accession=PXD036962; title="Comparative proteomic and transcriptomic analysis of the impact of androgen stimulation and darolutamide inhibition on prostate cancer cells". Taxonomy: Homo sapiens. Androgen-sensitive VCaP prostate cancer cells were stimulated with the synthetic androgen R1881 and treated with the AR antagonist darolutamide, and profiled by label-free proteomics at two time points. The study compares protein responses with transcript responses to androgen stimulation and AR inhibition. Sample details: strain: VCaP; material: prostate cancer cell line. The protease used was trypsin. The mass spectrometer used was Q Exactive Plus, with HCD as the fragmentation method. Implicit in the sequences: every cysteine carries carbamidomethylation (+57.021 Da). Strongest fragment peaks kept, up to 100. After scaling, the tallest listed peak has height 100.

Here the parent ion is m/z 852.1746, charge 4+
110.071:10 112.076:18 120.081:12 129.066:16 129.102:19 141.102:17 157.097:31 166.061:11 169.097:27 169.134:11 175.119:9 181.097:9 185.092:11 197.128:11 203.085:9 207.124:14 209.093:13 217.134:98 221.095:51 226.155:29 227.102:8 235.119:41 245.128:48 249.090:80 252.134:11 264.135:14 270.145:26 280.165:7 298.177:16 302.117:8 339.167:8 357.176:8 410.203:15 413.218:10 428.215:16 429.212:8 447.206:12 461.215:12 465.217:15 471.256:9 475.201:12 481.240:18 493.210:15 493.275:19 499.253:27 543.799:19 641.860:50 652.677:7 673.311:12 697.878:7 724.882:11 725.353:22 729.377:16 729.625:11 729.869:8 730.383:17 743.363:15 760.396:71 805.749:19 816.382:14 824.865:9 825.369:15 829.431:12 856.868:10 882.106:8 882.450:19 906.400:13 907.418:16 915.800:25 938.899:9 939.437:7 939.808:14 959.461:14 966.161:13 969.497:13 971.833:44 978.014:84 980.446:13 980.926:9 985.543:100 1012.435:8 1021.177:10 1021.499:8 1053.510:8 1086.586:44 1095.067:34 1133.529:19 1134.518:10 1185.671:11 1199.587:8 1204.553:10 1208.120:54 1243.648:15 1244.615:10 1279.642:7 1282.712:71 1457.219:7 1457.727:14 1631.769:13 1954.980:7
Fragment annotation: 175.12 -> y1; 760.40 -> y7; 985.54 -> y9; 493.28 -> y9++; 1086.59 -> y10; 543.80 -> y10++; 1185.67 -> y11; 1282.71 -> y12; 641.86 -> y12++; 978.01 -> y19++; 1095.07 -> y21++; 730.38 -> y21+++; 1208.12 -> y23++; 805.75 -> y23+++; 1243.65 -> y24++; 829.43 -> y24+++; 882.11 -> y26+++; 915.80 -> y27+++; 971.83 -> y29+++; 249.09 -> b2; 493.21 -> b4; 743.36 -> y7-NH3; 969.50 -> y19-NH3++; 185.09 -> b2-CH4SO; 429.21 -> b4-CH4SO; 475.20 -> b4-H2O; 221.10 -> a2; 465.22 -> a4; 141.10 -> int(PA-CO); 169.10 -> int(PA); 169.13 -> int(PV-CO); 197.13 -> int(PV); 207.12 -> int(PH-CO); 209.09 -> int(PE-H2O); 217.13 -> int(PF-CO); 226.16 -> int(PK); 227.10 -> int(PE); 235.12 -> int(PH); 245.13 -> int(PF); 252.13 -> int(PAT-H2O); 270.15 -> int(PAT); 280.17 -> int(PVT-H2O); 298.18 -> int(PVT); 357.18 -> int(PATS); 413.22 -> int(PFPA); 428.22 -> int(PATSA); 461.22 -> int(PEPH); 499.25 -> int(PATSAA); 110.07 -> immonium H; 120.08 -> immonium F
Peptide call: M[+15.9949]TPFPATSAAPEPHPSTSTAQPVTPKPTSQATR (confidence 0.90)
Modified residues: oxidation on M1
Monoisotopic mass: 3404.6671 Da
Precursor error: +0.7 ppm
Bonds covered: 14 of 32
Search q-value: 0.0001
Organism: Homo sapiens
Precursor neutral mass: 3404.669 Da